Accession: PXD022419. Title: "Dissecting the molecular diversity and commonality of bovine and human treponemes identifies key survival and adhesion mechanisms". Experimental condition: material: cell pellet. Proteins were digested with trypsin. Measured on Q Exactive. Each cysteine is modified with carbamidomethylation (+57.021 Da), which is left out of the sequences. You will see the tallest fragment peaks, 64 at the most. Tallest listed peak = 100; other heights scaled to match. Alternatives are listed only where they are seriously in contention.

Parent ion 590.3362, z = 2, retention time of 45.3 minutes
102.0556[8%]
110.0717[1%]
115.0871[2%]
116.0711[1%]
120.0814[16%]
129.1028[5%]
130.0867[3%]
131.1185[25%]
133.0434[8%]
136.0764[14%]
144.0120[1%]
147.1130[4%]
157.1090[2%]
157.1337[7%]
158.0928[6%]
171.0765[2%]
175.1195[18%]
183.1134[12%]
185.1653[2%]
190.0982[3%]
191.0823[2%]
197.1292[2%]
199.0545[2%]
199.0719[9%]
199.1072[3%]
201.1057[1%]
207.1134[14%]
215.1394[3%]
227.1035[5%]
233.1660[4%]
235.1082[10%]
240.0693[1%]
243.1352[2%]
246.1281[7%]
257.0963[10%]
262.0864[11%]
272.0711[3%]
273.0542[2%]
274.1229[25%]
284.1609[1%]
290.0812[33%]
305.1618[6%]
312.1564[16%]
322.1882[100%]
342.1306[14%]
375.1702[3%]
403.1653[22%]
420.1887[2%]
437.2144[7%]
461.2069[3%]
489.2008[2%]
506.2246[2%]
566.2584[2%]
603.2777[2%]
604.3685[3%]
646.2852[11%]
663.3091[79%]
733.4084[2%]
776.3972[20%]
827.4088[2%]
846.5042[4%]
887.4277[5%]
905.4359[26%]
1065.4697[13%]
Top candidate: AYVLETGSIVK
Confidence in the match: very likely
Share of listed intensity explained: 10%
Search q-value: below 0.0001
Peak identities:
102.0556[8%] "Imm-E"
110.0717[1%] "?"
115.0871[2%] "?"
116.0711[1%] "?"
120.0814[16%] "?"
129.1028[5%] "y1-H2O"
130.0867[3%] "y1-NH3"
131.1185[25%] "?"
133.0434[8%] "?"
136.0764[14%] "Imm-Y"
144.0120[1%] "?"
147.1130[4%] "y1"
157.1090[2%] "?"
157.1337[7%] "?"
158.0928[6%] "?"
171.0765[2%] "?"
175.1195[18%] "?"
183.1134[12%] "?"
185.1653[2%] "?"
190.0982[3%] "?"
191.0823[2%] "?"
197.1292[2%] "?"
199.0545[2%] "?"
199.0719[9%] "?"
199.1072[3%] "?"
201.1057[1%] "?"
207.1134[14%] "a2"
215.1394[3%] "?"
227.1035[5%] "?"
233.1660[4%] "?"
235.1082[10%] "b2"
240.0693[1%] "?"
243.1352[2%] "?"
246.1281[7%] "?"
257.0963[10%] "?"
262.0864[11%] "?"
272.0711[3%] "?"
273.0542[2%] "?"
274.1229[25%] "?"
284.1609[1%] "?"
290.0812[33%] "?"
305.1618[6%] "?"
312.1564[16%] "?"
322.1882[100%] "?"
342.1306[14%] "?"
375.1702[3%] "?"
403.1653[22%] "?"
420.1887[2%] "?"
437.2144[7%] "?"
461.2069[3%] "?"
489.2008[2%] "?"
506.2246[2%] "?"
566.2584[2%] "?"
603.2777[2%] "?"
604.3685[3%] "y6"
646.2852[11%] "?"
663.3091[79%] "?"
733.4084[2%] "y7"
776.3972[20%] "?"
827.4088[2%] "?"
846.5042[4%] "?"
887.4277[5%] "?"
905.4359[26%] "?"
1065.4697[13%] "?"
Further peaks fit a co-eluting peptide: ICEIPEDFR, charge 2, m/z 589.78; its peaks: y1 at 175.1195, b2 at 274.1229, y2 at 322.1882, b3 at 403.1653, y3 at 437.2144, y4 at 566.2584, y5 at 663.3091, y6 at 776.3972, y7 at 905.4359, y8 at 1065.4697